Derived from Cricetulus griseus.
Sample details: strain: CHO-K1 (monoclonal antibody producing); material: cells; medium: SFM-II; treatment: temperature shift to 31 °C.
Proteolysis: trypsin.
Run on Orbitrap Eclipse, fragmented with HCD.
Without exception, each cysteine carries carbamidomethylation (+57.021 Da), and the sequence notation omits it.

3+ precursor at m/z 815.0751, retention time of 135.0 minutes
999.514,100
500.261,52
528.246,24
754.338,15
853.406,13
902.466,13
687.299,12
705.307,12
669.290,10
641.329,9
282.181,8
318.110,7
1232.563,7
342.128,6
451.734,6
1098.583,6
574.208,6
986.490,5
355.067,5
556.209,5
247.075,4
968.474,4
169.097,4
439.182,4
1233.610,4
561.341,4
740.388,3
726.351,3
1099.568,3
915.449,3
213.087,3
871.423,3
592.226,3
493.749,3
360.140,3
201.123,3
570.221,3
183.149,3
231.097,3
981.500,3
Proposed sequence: ETEMTLPIAMDLVPPEDMALVK
Estimated confidence: almost certain
Molecular formula: C107H179N23O35S3
Calculated monoisotopic mass: 2442.2096 Da
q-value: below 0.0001
Precursor neutral mass: 2442.203 Da
Order taken from the database: E1-T2, M4-T5, P7-I8, M10-L12, P15-D17, M18-K22
Peak labels:
| m/z | ion |
|---|---|
| 999.514 | y9 |
| 500.261 | y9(2+) |
| 528.246 | PIAMD internal |
| 902.466 | y8 |
| 687.299 | b6-H2O |
| 705.307 | b6 |
| 641.329 | PIAMDL internal |
| 282.181 | PIA internal |
| 318.110 | AMD internal |
| 342.128 | b3-H2O |
| 451.734 | y8(2+) |
| 1098.583 | y10 |
| 986.490 | b9 |
| 247.075 | MD internal |
| 968.474 | b9-H2O |
| 439.182 | PPED internal |
| 561.341 | y5 |
| 915.449 | b8 |
| 213.087 | b2-H2O |
| 592.226 | b5 |
| 360.140 | b3 |
| 570.221 | PPEDM internal |
| 231.097 | b2 |
| 981.500 | y9-H2O |